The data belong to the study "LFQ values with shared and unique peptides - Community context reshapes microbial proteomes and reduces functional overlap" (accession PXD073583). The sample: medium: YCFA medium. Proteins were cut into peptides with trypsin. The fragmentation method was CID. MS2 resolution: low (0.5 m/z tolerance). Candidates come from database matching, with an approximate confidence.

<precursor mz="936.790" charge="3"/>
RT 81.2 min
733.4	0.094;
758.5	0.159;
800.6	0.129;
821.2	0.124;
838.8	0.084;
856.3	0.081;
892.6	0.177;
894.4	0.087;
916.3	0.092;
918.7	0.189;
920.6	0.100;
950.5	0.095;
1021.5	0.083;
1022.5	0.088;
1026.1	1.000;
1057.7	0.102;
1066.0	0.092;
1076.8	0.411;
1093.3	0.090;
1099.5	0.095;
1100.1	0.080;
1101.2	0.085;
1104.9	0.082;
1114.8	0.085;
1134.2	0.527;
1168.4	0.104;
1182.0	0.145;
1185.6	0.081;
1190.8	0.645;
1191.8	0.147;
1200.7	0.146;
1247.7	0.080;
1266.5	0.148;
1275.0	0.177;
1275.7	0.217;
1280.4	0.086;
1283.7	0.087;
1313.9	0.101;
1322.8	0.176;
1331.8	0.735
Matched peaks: 950.5 y_8, 1021.5 y_9 +A, 1168.4 y_10 +F, 1283.7 y_11 +D, 892.6 y_16++, 1026.1 y_19++ +PGL, 1076.8 y_20++ +T, 1134.2 y_21++ +D, 1190.8 y_22++ +I, 758.5 b_7, 1275.0 b_24++, 1331.8 b_25++ +L, 1322.8 b_25-H2O++, 821.2 y_7 or b_16++, 894.4 b_17++ or b_9-H2O
Assignment: DVTIIDTPGLGDSLQDFAEDVEM[+15.9949]ALK (probable, 90%)
Modified residues: oxidation on M23 | Backbone bonds with an ion: 11 of 25 | From protein: Dynamin family protein (SAMN02745229_01128, A0A1M5WQX2) | Position in protein: 154-179 | Species: Butyrivibrio fibrisolvens | Order taken from the database: D1-I4, P8-L10, G11-Q15, E19-A24